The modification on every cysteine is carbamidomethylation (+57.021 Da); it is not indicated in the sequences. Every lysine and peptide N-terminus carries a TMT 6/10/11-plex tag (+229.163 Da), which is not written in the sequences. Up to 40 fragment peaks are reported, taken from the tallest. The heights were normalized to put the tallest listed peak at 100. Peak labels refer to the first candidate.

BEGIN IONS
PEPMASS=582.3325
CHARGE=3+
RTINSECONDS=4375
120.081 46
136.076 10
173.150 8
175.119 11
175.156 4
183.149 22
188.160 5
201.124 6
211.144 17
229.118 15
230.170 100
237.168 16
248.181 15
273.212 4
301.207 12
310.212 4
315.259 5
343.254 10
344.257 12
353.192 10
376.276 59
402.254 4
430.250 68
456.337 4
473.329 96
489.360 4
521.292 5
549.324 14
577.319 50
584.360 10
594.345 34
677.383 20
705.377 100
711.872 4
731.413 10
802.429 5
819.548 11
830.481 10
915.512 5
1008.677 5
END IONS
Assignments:
376.28  y_1 +K
473.33  y_2 +P
237.17  y_2++
731.41  y_4 +EE
830.48  y_5 +V
301.21  b_1 +A
430.25  b_2 +E
577.32  b_3 +F
705.38  b_4 +Q
802.43  b_5 +P
915.51  b_6 +L
584.36  y_3-H2O
273.21  a_1
402.25  a_2
549.32  a_3
677.38  a_4
183.15  internal PL-CO
201.12  internal VE-CO
211.14  internal PL
229.12  internal VE
310.21  internal PLV
120.08  imm F
230.17  tag ion
Possible peptides: {"AEFQPLVEEPK": "confident"}
Modifications: only the fixed ones; Theoretical neutral mass: 1743.9813 Da; Mass error: -3.2 ppm; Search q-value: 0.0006; Protein's organism: Mus musculus; Specificity: one end was not made by the enzyme; Residues whose order the peaks leave open: none

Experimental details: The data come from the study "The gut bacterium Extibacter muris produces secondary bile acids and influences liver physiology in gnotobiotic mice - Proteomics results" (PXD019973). The sample under study is from Mus musculus. Mice were colonized from birth with the minimal microbiota Oligo-MM with or without Extibacter muris and fed a low-fat or high-fat diet for eight weeks. Liver proteomes were measured by TMT-labelled untargeted proteomics to assess the effect of E. muris colonization. Recorded for this sample: material: liver. Digestion enzyme: trypsin. The mass spectrometer was Q Exactive HF.